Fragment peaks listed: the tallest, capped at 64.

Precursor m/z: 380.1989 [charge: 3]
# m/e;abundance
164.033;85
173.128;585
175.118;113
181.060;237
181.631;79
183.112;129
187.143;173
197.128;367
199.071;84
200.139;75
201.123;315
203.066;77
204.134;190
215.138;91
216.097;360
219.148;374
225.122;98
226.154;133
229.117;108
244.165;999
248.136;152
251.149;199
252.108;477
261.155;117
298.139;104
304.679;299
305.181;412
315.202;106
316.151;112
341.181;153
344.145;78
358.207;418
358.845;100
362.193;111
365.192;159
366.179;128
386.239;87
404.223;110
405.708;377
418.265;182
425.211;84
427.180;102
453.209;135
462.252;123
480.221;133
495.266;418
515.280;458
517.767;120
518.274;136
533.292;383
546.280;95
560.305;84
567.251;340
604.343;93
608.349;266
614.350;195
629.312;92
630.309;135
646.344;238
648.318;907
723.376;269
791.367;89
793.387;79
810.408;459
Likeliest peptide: SQLSDLHNPK
Estimated confidence: 99%
Mods: none
Elemental formula: C48H79N15O17
Monoisotopic mass: 1137.5778 Da
Precursor error: -2.6 ppm
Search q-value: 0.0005
Species: Saccharomyces cerevisiae
Precursor neutral mass: 1137.575 Da
Peak assignments: 244.17 y2, 810.41 y7, 358.21 y3, 495.27 y4, 405.71 y7++, 216.10 b2, 304.68 y5++, 723.38 y6, 608.35 y5, 365.19 int. LHN, 341.18 y3-NH3, 248.14 y4++, 518.27 y9-NH3++ 13C, 453.21 int. SDLH, 226.15 y2-H2O, 480.22 int. DLHN, 366.18 int. DLH, 462.25 y8++, 517.77 y9-NH3++, 316.15 int. LSD, 362.19 y6++, 298.14 int. LSD-H2O, 199.07 b2-NH3, 793.39 y7-NH3

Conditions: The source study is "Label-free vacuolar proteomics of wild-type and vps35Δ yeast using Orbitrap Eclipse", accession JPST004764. Sample source (organism): Saccharomyces cerevisiae. The sample: strain: BY4741; material: isolated vacuoles; genotype: wild type; time: stationary phase. Enzyme used for proteolysis: trypsin. The mass spectrometer used was Orbitrap Eclipse, with HCD as the fragmentation method.